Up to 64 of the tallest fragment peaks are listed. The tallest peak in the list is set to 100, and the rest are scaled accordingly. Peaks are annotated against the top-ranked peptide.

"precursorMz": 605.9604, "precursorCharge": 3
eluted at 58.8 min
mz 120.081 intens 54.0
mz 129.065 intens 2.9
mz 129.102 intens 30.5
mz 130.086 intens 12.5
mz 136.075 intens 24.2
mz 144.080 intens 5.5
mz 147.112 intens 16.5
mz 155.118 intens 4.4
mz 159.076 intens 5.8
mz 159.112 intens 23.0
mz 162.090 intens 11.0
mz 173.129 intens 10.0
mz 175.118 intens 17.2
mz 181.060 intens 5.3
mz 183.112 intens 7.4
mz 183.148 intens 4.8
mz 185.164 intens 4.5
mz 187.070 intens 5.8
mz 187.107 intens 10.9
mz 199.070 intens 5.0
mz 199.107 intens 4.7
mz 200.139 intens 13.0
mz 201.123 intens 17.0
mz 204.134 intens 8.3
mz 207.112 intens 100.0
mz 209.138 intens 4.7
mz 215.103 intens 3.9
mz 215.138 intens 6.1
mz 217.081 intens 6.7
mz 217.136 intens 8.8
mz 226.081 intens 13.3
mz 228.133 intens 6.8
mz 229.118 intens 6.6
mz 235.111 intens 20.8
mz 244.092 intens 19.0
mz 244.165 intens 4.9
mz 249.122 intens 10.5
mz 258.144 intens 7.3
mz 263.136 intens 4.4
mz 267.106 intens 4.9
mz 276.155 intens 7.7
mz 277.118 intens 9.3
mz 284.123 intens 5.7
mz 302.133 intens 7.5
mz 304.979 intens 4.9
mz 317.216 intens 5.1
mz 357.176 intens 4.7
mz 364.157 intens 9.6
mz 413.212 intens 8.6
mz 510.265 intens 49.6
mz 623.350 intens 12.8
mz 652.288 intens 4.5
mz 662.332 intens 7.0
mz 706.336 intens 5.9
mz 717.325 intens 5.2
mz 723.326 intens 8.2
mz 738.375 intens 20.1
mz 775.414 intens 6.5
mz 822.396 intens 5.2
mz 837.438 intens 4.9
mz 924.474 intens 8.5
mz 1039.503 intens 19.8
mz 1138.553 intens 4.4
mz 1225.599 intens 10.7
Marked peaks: 147.112 y1 | 276.155 y2 | 413.212 y3 | 207.112 y3^2+ | 510.265 y4 | 623.350 y5 | 738.375 y6 | 837.438 y7 | 924.474 y8 | 1039.503 y9 | 1138.553 y10 | 1225.599 y11 | 235.111 b2 | 129.102 y1-18 | 130.086 y1-17 | 258.144 y2-18 | 159.112 internal SV-28 | 173.129 internal IS-28 | 183.112 internal IS-18 | 187.107 internal SV | 200.139 internal NI-28 | 201.123 internal IS | 215.103 internal VD | 226.081 internal EN-18 | 228.133 internal NI | 229.118 internal DL | 244.092 internal EN | 249.122 internal FE-28 | 267.106 internal HE | 277.118 internal FE | 284.123 internal SVD-18 | 302.133 internal SVD | 357.176 internal ENI | 364.157 internal PHE | 120.081 immonium F
Potential peptides:
1) SFENISVDSVDLPHEK	firm, 99%
PTMs: none
Precursor mass error: -5.1 ppm
Matched intensity: 74%
Cleavages seen: 12 of 15
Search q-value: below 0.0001
Taxon: Mus musculus
Measured neutral mass: 1814.859 Da

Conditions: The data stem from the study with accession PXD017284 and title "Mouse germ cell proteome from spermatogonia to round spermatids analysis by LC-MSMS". Species sampled: Mus musculus. Recorded for this sample: material: male germ cells; fraction: fraction 1. Proteins were proteolysed with trypsin. Data were collected with HCD fragmentation on Q Exactive HF.